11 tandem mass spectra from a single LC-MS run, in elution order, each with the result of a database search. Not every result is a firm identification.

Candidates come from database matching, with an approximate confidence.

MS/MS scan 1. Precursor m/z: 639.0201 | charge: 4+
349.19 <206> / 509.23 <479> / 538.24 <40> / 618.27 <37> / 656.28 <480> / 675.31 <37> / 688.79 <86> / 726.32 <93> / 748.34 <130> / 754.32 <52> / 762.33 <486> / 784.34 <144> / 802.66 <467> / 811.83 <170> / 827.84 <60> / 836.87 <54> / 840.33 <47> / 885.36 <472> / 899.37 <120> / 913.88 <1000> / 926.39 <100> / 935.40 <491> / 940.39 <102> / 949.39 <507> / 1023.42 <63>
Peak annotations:
913.88,b16 2+
949.39,b17 2+
762.33,b13 2+
656.28,y5
885.36,b15 2+
802.66,y21 3+
349.19,y3
784.34,y7
899.37,y8
940.39,b17-H2O 2+
827.84,b14 2+
Sequence: FGDENERSRAMTEMN(deam)GAFC(cam)SSR (high, 90%)
Theoretical neutral mass: 2552.0479 Da

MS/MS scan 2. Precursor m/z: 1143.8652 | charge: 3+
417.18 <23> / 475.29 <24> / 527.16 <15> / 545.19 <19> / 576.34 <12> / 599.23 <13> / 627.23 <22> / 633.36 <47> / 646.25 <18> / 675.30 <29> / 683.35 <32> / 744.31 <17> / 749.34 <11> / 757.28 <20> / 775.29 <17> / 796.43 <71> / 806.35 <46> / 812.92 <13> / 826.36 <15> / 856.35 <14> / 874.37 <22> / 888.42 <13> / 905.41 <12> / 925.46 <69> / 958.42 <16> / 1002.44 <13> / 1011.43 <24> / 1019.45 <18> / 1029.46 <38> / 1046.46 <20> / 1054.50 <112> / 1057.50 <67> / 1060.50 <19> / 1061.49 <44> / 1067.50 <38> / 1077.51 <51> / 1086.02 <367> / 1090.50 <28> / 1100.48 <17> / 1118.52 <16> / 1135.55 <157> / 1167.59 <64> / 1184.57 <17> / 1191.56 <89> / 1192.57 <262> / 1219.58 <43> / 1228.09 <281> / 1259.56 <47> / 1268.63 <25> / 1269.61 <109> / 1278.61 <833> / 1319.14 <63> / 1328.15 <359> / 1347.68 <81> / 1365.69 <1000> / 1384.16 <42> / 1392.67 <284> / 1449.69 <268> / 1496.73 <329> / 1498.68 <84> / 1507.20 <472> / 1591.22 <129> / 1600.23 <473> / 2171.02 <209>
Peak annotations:
1365.69,y12
1278.61,y25 2+
1600.23,y31 2+
1507.20,y29 2+
1086.02,y21 2+
1328.15,y26 2+
1496.73,y13
1392.67,y27 2+
1228.09,y24 2+
1449.69,y28 2+
1192.57,y23 2+
2171.02,y21
1135.55,y22 2+
1591.22,y31-H2O 2+
1054.50,y9
1269.61,y25-H2O 2+
1498.68,y29-NH3 2+
1347.68,y12-H2O
796.43,y7
925.46,y8
1057.50,y20 2+
1167.59,y10
1319.14,y26-H2O 2+
1077.51,y21-NH3 2+
1259.56,b12
633.36,y6
1219.58,y24-NH3 2+
1384.16,y27-NH3 2+
683.35,y12 2+
1268.63,y11
475.29,y4
417.18,b4
874.37,b8
757.28,b7-H2O
1046.46,b10
646.25,b6
775.29,b7
958.42,b20-H2O 2+
856.35,b8-H2O
812.92,y14 2+
576.34,y5
Sequence: MVGEN(deam)NEVTANVGGGSSSNKMPTLEEYGTNLTK (high, 90%); MVGENN(deam)EVTANVGGGSSSNKMPTLEEYGTNLTK (very low, 10%)
These differ only in where the modification sits.
Theoretical neutral mass: 3428.5712 Da

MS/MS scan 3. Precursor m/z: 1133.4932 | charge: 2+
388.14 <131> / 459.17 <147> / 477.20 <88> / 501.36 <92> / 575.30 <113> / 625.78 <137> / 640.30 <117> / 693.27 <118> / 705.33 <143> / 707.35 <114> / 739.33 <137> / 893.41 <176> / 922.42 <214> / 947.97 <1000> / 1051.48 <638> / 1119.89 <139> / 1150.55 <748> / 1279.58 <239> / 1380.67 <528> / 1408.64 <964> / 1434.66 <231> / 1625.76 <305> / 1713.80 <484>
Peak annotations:
1408.64,b13
1150.55,b11
1051.48,b10
1713.80,b16
1279.58,b12
922.42,b9
459.17,internal AEEE
739.33,b14-H2O 2+
388.14,internal EEE
640.30,b12 2+
707.35,b7
575.30,b6-H2O
477.20,internal FAEE
Sequence: SAPLSHNSQEVEESFAEEEF (high, 90%)
Theoretical neutral mass: 2264.9710 Da

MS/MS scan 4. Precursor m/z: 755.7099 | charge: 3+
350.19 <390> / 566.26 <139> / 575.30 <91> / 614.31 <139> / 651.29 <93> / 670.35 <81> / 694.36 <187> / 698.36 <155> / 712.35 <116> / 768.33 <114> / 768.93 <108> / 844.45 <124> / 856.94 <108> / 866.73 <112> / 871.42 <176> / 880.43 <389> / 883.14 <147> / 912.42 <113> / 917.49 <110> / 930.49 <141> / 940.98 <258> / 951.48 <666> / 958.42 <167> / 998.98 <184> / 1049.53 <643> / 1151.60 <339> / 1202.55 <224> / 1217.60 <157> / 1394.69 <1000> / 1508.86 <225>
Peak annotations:
1394.69,y11
951.48,y7
880.43,y6
1151.60,y9
940.98,y17 2+
694.36,y5
871.42,b10
566.26,y4
Sequence: PATDGSGTALGWTVAWKNNYR (high, 90%)
Theoretical neutral mass: 2264.0974 Da

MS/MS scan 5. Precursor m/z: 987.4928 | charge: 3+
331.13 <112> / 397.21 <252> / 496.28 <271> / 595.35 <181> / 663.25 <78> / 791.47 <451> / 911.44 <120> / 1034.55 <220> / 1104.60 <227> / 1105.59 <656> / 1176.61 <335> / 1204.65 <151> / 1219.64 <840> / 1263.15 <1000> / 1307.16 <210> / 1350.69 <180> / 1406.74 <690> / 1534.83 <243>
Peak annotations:
1263.15,y24 2+
1219.64,y23 2+
1406.74,y13
1105.59,y10
791.47,y7
496.28,y4
397.21,y3
1534.83,y14
1034.55,y9
595.35,y5
1204.65,y11
331.13,b4-H2O
Sequence: SSSSSSSGSTLEETVKTTVAENPVVVYSK (high, 90%)
Theoretical neutral mass: 2959.4510 Da

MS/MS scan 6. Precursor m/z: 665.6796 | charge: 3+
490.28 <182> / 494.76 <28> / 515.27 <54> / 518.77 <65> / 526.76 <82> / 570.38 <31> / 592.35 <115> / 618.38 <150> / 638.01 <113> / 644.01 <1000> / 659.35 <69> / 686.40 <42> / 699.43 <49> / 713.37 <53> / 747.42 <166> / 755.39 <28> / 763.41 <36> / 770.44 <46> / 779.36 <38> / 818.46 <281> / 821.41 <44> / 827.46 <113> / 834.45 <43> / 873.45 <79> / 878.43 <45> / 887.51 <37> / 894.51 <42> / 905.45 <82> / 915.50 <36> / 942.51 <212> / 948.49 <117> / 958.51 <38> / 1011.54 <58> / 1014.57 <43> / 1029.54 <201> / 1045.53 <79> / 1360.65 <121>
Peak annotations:
818.46,y7
942.51,b8
1029.54,b9
490.28,y4
747.42,y6
618.38,y5
526.76,y9 2+
905.45,y15 2+
873.45,y15-CH4SO 2+
659.35,parent-H2O 3+
1011.54,b9-H2O
515.27,b9 2+
Sequence: AIMRLLEDSM(ox)AEKMLAR at M+1 (moderate, 65%); AIM(ox)RLLEDSMAEKMLAR at M+1 (very low, 20%); something else (very low, 15%)
These differ only in where the modification sits.

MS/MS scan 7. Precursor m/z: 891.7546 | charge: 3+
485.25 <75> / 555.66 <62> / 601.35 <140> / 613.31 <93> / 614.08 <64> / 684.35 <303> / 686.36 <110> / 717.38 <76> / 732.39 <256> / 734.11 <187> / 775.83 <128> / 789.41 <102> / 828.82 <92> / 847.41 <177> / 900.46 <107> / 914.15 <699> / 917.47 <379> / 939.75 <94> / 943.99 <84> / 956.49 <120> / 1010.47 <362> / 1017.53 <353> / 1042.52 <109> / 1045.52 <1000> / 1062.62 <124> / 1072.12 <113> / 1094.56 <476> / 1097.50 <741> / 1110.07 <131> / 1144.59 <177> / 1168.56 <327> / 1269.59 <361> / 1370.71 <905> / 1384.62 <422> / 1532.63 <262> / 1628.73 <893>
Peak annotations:
1045.52,b9
1628.73,y13
1097.50,y8
1384.62,y11
917.47,b8
1010.47,y7
1269.59,y10
1017.53,a9
1168.56,y9
684.35,y5
732.39,b6
847.41,y6
601.35,b5
789.41,b7
613.31,y4
485.25,y3
Sequence: RLPSFMGQQPFDTASYYAQFYR (very high, 99%)
Theoretical neutral mass: 2672.2482 Da

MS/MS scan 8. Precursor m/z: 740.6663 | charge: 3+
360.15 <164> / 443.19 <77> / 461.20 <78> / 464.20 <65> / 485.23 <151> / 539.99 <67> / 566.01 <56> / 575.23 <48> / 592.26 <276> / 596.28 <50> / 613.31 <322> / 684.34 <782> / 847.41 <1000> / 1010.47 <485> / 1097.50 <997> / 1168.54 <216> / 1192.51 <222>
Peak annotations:
847.41,y6
1097.50,y8
684.34,y5
1010.47,y7
613.31,y4
592.26,b5
1192.51,b11-H2O
1168.54,y9
461.20,internal PFDT
596.28,y4-NH3
575.23,b5-NH3
Sequence: FMGQQPFDTASYYAQFYR (high, 90%)
Theoretical neutral mass: 2218.9782 Da

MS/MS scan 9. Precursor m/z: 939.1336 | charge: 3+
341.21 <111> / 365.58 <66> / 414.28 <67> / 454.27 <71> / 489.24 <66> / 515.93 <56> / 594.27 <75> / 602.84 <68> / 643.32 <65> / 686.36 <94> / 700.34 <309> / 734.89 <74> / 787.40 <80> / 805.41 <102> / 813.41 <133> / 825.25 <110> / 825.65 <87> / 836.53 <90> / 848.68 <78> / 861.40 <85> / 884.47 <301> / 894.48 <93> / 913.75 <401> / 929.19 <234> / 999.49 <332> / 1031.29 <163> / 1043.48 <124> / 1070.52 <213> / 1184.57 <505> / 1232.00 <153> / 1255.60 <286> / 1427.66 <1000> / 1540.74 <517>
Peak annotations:
1427.66,y14
1540.74,y15
1184.57,y11
999.49,y9
700.34,y6
884.47,y8
1255.60,y12
1070.52,y10
805.41,b7
787.40,b7-H2O
643.32,y5
Sequence: VQLAETYLSQAALGDANADAIGRGTFY (high, 90%)
Theoretical neutral mass: 2814.3824 Da

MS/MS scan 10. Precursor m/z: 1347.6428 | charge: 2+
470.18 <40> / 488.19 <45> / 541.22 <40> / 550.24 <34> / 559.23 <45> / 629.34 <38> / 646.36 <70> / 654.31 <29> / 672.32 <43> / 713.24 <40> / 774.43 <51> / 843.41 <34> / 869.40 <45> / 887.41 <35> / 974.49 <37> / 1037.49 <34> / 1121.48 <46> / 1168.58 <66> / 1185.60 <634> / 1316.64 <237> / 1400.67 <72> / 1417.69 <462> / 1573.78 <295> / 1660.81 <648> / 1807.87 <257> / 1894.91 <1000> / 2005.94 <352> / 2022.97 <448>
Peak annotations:
1894.91,y17
1660.81,y15
1185.60,y10
1417.69,y12
2022.97,y18
2005.94,y18-NH3
1573.78,y14
1807.87,y16
1316.64,y11
1400.67,y12-NH3
646.36,y5
1168.58,y21 2+
774.43,y6
559.23,b6
488.19,b5
869.40,b9-H2O
672.32,b7
541.22,b6-H2O
629.34,y5-NH3
974.49,y8
887.41,b9
654.31,b7-H2O
Sequence: SAAEEALQSFSGVTMPNAEQPFRLN (very high, 99%)
Theoretical neutral mass: 2693.2755 Da

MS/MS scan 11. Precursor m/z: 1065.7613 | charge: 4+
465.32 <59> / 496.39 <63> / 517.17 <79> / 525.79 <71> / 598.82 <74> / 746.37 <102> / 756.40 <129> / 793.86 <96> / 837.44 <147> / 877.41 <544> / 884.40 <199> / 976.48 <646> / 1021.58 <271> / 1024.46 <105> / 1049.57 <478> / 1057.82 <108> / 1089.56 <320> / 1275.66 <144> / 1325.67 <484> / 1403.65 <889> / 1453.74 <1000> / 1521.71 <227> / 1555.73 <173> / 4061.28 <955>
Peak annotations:
1453.74,b13
1403.65,y23 2+
976.48,y8
877.41,y7
1325.67,b12
1049.57,b10
1089.56,y9
1021.58,a10
756.40,b7
746.37,y6
598.82,b11 2+
Sequence: LVNSREGPPVFEQPEMTYEKLMEYGNMLVMEQENVK at M+1 (high, 90%)
Theoretical neutral mass: 4258.0095 Da

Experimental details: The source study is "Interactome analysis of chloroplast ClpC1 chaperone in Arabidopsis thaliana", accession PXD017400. The sample originates from Arabidopsis thaliana. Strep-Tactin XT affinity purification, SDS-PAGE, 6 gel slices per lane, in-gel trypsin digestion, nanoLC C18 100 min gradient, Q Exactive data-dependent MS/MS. The sample was digested using trypsin. What were the spectra measured on? Q Exactive.